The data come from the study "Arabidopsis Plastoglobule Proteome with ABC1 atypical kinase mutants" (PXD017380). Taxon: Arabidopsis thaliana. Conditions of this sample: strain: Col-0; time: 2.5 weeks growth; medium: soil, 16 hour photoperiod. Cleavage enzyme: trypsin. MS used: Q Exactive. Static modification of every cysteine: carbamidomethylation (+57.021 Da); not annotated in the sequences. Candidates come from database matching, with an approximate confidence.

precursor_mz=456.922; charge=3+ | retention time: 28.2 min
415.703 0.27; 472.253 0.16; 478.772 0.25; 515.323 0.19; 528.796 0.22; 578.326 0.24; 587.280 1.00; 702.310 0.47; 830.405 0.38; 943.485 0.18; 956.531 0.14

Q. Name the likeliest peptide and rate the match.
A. NVVLIKDPEDAR
Assignment confidence: high, 99%

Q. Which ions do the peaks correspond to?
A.
- y7++, 415.703
- y8++, 472.253
- y9++, 528.796
- y10++, 578.326
- y5, 587.280
- y6, 702.310
- y7, 830.405
- y8, 943.485

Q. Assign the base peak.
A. m/z 587.280, ion y5, the last 5 residues (PEDAR), charge 1+.